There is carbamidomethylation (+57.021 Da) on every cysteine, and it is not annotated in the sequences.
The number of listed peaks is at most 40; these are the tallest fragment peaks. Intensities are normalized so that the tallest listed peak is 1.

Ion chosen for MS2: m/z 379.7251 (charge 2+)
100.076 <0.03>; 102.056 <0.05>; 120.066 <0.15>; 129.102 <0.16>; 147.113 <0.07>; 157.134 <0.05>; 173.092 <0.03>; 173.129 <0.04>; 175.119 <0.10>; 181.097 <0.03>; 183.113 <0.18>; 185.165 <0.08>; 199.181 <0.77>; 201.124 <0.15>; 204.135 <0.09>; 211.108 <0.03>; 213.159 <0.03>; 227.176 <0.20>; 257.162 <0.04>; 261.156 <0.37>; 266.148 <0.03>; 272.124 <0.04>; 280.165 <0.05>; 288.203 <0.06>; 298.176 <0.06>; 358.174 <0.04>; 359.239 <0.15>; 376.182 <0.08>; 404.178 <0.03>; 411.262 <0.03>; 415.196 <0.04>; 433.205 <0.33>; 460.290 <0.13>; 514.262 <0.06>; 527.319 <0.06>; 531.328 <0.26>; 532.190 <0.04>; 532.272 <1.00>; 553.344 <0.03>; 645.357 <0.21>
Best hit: IIVGDGGK - very strong
Modifications: none
Molecular formula: C33H59N9O11
Precursor error: +3.0 ppm
Backbone bonds with an ion: 7 of 7
Neutral mass: 757.436 Da
Assignments: 129.102 (y1-18); 147.113 (y1); 185.165 (internal IV-28); 199.181 (a2); 204.135 (y2); 213.159 (internal IV); 227.176 (b2); 261.156 (y3); 272.124 (internal VGD); 358.174 (y4-18); 376.182 (y4); 415.196 (y5-18); 433.205 (y5); 514.262 (y6-18); 532.272 (y6); 645.357 (y7)

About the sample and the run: Source organism: Marchantia polymorpha. The sample: run type: fraction series; material: thallus with rhizoids; pooled conditions: Tak-1, Tak-2, Mpfer-1, Mpmri-1; extract: strong cation exchange fractionation; fraction: SCX fraction 5. Proteins were cut into peptides with trypsin. Instrument = Q Exactive Plus; fragmentation = HCD.